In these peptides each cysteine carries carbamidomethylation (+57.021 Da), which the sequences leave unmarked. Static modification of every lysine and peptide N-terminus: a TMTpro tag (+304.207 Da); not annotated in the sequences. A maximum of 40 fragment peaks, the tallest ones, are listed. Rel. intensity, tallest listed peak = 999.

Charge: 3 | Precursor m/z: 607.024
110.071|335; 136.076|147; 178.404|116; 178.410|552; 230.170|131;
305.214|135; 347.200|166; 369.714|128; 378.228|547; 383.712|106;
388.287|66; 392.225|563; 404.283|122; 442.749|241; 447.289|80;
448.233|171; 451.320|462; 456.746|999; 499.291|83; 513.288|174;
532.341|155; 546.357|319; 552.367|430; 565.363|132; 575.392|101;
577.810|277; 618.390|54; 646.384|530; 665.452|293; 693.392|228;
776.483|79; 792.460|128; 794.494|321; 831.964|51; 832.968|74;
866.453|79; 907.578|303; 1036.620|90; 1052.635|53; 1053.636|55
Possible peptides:
* VQNHEIELTK: 0.99
Modifications: only the fixed ones
Chemical formula: C68[13C]14H137N17[15N]4O24
Theoretical neutral mass: 1818.0496 Da
Share of listed intensity explained: 62%
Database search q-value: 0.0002
Protein: Phospholipid-transporting ATPase IG (ATP11C, Q8NB49)
Residues: 576-585
Organism: Homo sapiens
Interpreted peaks: y1 451.320; y2 552.367; y3 665.452; y4 794.494; y5 907.578; y6 1036.620; b1 404.283; b2 532.341; b3 646.384; b4 2+ 392.225; b5 2+ 456.746; b6 2+ 513.288; b7 2+ 577.810; y4-H2O 776.483; b4-NH3 2+ 383.712; b5-NH3 2+ 448.233; a3 618.390; immonium H 110.071; tag ion 305.214
Further peaks fit a co-eluting peptide: AAVM[Oxidation]VYDDANK (3+), giving b2 447.289; b3 546.357; y2 565.363; b4 693.392; b5 792.460; y5 866.453

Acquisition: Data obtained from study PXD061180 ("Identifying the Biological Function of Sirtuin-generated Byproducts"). The sample originates from Homo sapiens. The sample: strain: HCT116; material: cell lysate; extract: soluble fraction after 48-58 °C heat gradient; multiplexed treatments: water control, O-acetyl-ADP-ribose, ADP-ribose, nicotinamide, NAD, AMP (1 mM each). The proteins were cleaved with trypsin. Instrument: Orbitrap Fusion Lumos, HCD.